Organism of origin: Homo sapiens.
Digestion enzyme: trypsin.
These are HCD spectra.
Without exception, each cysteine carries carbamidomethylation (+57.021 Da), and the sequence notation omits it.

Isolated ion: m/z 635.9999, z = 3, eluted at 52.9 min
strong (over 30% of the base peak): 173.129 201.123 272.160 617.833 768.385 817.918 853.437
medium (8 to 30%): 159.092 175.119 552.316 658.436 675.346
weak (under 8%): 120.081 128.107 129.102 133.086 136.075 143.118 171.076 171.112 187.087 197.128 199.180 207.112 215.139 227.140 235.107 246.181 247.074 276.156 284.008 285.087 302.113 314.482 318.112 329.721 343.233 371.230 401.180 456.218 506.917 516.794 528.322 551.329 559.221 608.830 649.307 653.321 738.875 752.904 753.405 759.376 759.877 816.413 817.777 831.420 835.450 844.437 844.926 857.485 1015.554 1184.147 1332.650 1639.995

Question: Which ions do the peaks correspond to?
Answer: y1+ +R 175.119, y5+ 658.436, y5++ 329.721, y9++ 516.794, y10++ +A 552.316, y11++ +M 617.833, y12++ +D 675.346, y13++ +W 768.385, y14++ +V 817.918, y15++ +A 853.437, b2+ +SI 201.123, b3+ +A 272.160, b4+ +V 371.230, y4-NH3+ 528.322, y7-NH3+ 857.485, y9-NH3+ 1015.554, y11-H2O++ 608.830, y12-NH3+ 1332.650, y13-H2O++ 759.376, y13-NH3++ 759.877, y15-H2O++ 844.437, y15-NH3++ 844.926, a2+ 173.129, a4+ 343.233, int(AV-CO) 143.118, int(AV) 171.112, int(IT-H2O) 197.128, int(IT) 215.139, int(DM) 247.074, int(WD) 302.113, int(DMA) 318.112, int(VWD) 401.180, immonium W 159.092

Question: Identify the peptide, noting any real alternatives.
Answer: {"SIAVWDMASATDITLRR": "secure"}

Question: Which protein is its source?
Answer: F-box/WD repeat-containing protein 11 (FBXW11, Q9UKB1), residues 341 to 357.

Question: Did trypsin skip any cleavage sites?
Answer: Yes: after R16 (1 in all).